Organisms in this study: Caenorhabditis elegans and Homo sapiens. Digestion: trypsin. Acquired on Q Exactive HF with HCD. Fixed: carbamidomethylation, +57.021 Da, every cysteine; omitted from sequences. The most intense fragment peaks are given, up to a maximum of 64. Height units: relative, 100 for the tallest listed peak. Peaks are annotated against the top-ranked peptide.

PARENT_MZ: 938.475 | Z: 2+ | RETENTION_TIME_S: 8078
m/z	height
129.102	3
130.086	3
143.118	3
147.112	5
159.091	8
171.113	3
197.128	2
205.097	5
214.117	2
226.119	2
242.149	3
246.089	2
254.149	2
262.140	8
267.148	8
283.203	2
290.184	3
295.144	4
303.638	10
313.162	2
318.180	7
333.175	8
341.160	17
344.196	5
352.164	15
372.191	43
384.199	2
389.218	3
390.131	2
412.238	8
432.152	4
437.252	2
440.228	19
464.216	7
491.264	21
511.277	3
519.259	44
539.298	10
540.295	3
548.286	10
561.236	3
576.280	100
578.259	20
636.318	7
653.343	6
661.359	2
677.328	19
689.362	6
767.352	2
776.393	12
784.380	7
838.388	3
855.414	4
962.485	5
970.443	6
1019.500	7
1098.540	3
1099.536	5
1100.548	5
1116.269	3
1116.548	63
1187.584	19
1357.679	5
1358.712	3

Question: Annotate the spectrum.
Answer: {"129.102": "y(1)-H2O", "130.086": "y(1)-NH3", "143.118": "internal-GL-CO", "147.112": "y(1)", "159.091": "immonium W", "171.113": "internal-GL", "197.128": "a(2)", "205.097": "internal-FG", "214.117": "internal-VN", "226.119": "internal-APG", "242.149": "internal-GLA", "246.089": "internal-NM", "262.140": "y(2)", "267.148": "internal-FF-CO", "295.144": "internal-FF", "318.180": "internal-FGL", "333.175": "y(3)", "341.160": "internal-PGW", "344.196": "a(3)", "352.164": "internal-FFG", "372.191": "b(3)", "389.218": "internal-FGLA", "432.152": "internal-NMAD", "440.228": "internal-PGWV", "464.216": "y(4)", "491.264": "a(4)", "519.259": "b(4)", "539.298": "internal-PGWVV", "548.286": "a(5)", "561.236": "y(5)-NH3", "576.280": "b(5)", "578.259": "y(5)", "653.343": "internal-PGWVVN", "677.328": "y(6)", "689.362": "b(6)", "776.393": "y(7)", "1019.500": "y(9)", "1098.540": "y(10)-H2O", "1100.548": "b(10)", "1116.548": "y(10)", "1187.584": "y(11)", "1357.679": "y(13)"}

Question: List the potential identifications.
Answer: (-17.03)-QIFFGLAPGWVVNMADK 99%

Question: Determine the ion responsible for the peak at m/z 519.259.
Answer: The signal at m/z 519.259 is annotated b(4): the first 4 residues (QIFF), charge 1+.

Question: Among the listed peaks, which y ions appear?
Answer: y1, y2, y3, y4, y5, y6, y7, y9, y10, y11 and y13.

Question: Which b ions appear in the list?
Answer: b3, b4, b5, b6 and b10.

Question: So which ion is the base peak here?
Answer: Peak at m/z 576.280, assigned b(5): the first 5 residues (QIFFG), charge 1+.